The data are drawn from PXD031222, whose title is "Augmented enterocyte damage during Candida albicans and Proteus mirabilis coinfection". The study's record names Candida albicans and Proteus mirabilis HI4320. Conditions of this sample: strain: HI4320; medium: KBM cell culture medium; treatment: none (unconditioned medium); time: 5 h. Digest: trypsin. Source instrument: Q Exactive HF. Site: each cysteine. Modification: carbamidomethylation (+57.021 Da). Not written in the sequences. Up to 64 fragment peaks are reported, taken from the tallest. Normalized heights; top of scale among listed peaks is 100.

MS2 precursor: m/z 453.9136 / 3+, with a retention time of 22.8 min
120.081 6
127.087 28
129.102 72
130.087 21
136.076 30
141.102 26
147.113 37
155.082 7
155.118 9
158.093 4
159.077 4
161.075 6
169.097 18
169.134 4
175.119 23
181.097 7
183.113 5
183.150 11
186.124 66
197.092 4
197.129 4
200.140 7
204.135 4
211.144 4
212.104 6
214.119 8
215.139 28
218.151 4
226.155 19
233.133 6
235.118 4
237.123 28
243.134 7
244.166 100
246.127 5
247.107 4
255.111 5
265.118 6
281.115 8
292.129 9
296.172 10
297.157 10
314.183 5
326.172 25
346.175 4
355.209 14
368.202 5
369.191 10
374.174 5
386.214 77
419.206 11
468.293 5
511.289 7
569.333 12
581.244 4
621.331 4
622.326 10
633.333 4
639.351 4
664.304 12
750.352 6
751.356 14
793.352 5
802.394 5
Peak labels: y1-H2O at 129.102 | y1-NH3 at 130.087 | imm. Y at 136.076 | y1 at 147.113 | a2 at 186.124 | b2-NH3 at 197.092 | b2 at 214.119 | y2-H2O at 226.155 | y2 at 244.166 | b3-H2O at 297.157 | int QGK at 314.183 | int PID at 326.172 | y5 at 569.333
Rank 1: NVTYQGKPIDPK
Certainty: fairly confident, 90%
Modified residues: none; Calculated mass: 1358.7194 Da; Precursor error: -0.3 ppm; Intensity explained: 44%; Backbone bonds with an ion: 4 of 11; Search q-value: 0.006; Protein: 2',3'-cyclic-nucleotide 2'-phosphodiesterase/3'-nucleotidase (cpdB, B4F2Y1); Residues: 525-536; Neutral mass: 1358.719 Da; Residues whose order the peaks leave open: N1-V2, T3-K7, P8-D10